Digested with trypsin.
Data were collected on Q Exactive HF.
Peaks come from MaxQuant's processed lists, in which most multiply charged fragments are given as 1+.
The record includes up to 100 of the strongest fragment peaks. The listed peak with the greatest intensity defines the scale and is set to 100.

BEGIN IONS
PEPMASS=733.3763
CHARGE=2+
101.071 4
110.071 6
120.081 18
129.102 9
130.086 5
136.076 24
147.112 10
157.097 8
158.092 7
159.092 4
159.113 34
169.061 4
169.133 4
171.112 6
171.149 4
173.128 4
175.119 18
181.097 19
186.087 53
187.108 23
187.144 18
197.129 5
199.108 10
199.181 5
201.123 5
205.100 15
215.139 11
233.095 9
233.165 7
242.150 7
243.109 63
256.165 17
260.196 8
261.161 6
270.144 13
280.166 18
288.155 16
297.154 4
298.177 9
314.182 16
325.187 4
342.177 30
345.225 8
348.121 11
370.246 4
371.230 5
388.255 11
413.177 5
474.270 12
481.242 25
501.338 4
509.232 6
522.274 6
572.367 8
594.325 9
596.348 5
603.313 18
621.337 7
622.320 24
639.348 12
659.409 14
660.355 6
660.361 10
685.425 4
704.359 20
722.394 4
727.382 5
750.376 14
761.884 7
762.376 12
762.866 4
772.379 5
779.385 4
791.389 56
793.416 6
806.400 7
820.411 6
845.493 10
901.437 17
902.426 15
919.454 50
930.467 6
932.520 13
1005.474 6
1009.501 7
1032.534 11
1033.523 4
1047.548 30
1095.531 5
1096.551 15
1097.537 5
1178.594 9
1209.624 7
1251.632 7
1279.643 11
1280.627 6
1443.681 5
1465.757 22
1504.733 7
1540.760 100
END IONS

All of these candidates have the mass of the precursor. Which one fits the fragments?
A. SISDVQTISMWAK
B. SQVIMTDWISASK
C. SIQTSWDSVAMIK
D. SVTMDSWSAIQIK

D = SVTMDSWSAIQIK.

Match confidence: 99%
Peak labels: 101.071 (Q immonium), 129.102 (y1-H2O), 130.086 (y1-NH3), 147.112 (y1), 159.092 (W immonium), 159.113 (a2), 187.108 (b2), 260.196 (y2), 270.144 (b3-H2O), 288.155 (b3), 370.246 (y3-H2O), 371.230 (y3-NH3), 388.255 (y3), 501.338 (y4), 659.409 (y6), 845.493 (y7), 932.520 (y8), 1047.548 (y9), 1178.594 (y10), 1279.643 (y11)